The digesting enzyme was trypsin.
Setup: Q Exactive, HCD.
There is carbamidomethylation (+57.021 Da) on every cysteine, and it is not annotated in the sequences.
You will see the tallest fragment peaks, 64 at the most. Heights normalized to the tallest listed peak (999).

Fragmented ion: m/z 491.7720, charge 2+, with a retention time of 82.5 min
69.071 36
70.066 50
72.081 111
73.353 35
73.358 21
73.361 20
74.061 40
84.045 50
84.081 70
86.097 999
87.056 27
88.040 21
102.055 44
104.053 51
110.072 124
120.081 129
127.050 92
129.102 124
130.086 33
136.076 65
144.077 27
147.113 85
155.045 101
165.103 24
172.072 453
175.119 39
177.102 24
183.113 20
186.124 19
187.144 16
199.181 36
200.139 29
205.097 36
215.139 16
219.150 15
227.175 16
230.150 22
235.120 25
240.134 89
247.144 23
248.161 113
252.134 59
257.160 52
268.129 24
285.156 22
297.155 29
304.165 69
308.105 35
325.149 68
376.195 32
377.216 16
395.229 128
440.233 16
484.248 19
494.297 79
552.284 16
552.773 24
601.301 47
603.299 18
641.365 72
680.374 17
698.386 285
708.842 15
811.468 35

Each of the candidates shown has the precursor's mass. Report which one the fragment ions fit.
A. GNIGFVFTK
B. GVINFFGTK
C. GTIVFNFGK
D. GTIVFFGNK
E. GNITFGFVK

Option: A; peptide: GNIGFVFTK.

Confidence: 0.99
Peak assignments:
mz,ion
86.10,Imm-L/I
172.07,b2
698.39,y6
120.08,Imm-F
395.23,y3
129.10,y1-H2O
248.16,y2
72.08,Imm-V
155.05,b2-NH3
147.11,y1
494.30,y4
641.37,y5
84.08,Imm-K-NH3
304.17,GFV internal
325.15,b4-NH3
257.16,a3
74.06,Imm-T
205.10,GF internal
811.47,y7
130.09,y1-NH3
144.08,a2
87.06,Imm-N
177.10,GF-CO internal
268.13,b3-NH3
247.14,FV internal
285.16,b3
230.15,y2-H2O
680.37,y6-H2O
377.22,y3-H2O
219.15,FV-CO internal